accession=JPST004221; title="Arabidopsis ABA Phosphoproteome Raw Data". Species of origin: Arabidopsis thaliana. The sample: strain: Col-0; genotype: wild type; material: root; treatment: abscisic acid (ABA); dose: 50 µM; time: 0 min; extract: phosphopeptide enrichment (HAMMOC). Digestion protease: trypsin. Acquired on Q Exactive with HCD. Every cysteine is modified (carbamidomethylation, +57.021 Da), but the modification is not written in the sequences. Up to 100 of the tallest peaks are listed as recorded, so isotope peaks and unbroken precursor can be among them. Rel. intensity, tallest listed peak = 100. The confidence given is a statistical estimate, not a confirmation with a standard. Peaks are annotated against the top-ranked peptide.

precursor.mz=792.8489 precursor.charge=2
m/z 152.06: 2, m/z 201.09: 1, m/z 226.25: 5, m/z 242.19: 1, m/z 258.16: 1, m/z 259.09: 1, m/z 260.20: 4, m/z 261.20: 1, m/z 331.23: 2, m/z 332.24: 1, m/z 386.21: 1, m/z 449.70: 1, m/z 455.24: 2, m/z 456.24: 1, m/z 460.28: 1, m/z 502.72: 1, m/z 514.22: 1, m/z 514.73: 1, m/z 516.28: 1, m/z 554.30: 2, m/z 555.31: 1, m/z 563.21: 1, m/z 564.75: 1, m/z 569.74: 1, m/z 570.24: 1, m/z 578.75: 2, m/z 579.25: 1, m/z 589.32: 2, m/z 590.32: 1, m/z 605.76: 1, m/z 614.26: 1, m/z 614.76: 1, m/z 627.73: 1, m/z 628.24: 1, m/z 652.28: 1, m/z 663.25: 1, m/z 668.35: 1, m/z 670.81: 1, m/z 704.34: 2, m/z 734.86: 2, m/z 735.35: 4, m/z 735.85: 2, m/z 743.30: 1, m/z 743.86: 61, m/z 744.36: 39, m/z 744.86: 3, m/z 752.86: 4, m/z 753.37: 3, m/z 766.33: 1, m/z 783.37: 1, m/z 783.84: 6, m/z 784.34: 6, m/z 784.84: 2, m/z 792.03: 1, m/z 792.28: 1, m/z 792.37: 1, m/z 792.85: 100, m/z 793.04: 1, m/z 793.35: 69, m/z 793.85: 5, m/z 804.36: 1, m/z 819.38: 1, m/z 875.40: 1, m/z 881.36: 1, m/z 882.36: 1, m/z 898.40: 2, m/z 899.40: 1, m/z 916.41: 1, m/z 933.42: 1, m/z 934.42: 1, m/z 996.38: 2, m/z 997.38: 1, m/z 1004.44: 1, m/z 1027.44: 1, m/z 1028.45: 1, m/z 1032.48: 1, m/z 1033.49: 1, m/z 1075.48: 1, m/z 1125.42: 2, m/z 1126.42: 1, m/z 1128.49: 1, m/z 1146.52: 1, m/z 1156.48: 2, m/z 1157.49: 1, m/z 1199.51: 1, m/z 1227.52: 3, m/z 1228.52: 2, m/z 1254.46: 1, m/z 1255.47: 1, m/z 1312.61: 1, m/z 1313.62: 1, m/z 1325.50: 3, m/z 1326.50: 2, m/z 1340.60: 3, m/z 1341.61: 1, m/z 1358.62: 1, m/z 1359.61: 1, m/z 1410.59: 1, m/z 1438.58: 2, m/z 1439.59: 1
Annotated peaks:
- y2+ +LK, 260.20
- y3+ +A, 331.23
- y4+ +E, 460.28
- y5+ +E, 589.32
- y6+ +D, 704.34
- y7+ +D, 819.38
- y8+ +N, 933.42
- y9+ +V, 1032.48
- b2+ +RT, 258.16
- b3+ +Q, 386.21
- b5+ +S[+79.9663]V, 652.28
- b6+ +N, 766.33
- b7+ +D, 881.36
- b8+ +D, 996.38
- b9+ +E, 1125.42
- b9++, 563.21
- b10+ +E, 1254.46
- b10++, 627.73
- b11+ +A, 1325.50
- b11++, 663.25
- b12+ +L, 1438.58
- y2-H2O+, 242.19
- b4-H3PO4+, 455.24
- b5-H3PO4+, 554.30
- b6-H3PO4+, 668.35
- b7-H3PO4+, 783.37
- b8-H3PO4+, 898.40
- b8-H3PO4++, 449.70
- b9-H3PO4+, 1027.44
- b9-H3PO4++, 514.22
- b10-H3PO4+, 1156.48
- b10-H3PO4++, 578.75
- b11-H3PO4+, 1227.52
- b11-H3PO4++, 614.26
- b12-H3PO4+, 1340.60
- b12-H3PO4++, 670.81
- a12+, 1410.59
- prec-H3PO4++, 743.86
- prec-H2O++, 783.84
- prec++, 792.85
- EA internal, 201.09
- EE internal, 259.09
- y2+ M+1, 261.20
- y3+ M+1, 332.24
- b4-H3PO4+ M+1, 456.24
- b9-H3PO4++ M+1, 514.73
- b5-H3PO4+ M+1, 555.31
- b10-H3PO4++ M+1, 579.25
- y5+ M+1, 590.32
- b11-H3PO4++ M+1, 614.76
- b10++ M+1, 628.24
- prec-H3PO4++ M+1, 744.36
- prec-H3PO4++ M+2, 744.86
- prec-H2O++ M+1, 784.34
- prec-H2O++ M+2, 784.84
- prec++ M+1, 793.35
- prec++ M+2, 793.85
- b7+ M+1, 882.36
- y8+ M+1, 934.42
- b8+ M+1, 997.38
- b9-H3PO4+ M+1, 1028.45
- y9+ M+1, 1033.49
- b9+ M+1, 1126.42
- b10-H3PO4+ M+1, 1157.49
- b11-H3PO4+ M+1, 1228.52
- b10+ M+1, 1255.47
- b11+ M+1, 1326.50
- b12-H3PO4+ M+1, 1341.61
- b12+ M+1, 1439.59
Best hit: RTQS[+79.9663]VNDDEEALK
Assignment confidence: very high, 99%
Chemical formula: C60H102N19O29P; Mass error: +0.3 ppm; Share of listed intensity explained: 92%; Backbone bonds with an ion: 11 of 12; Neutral mass: 1583.683 Da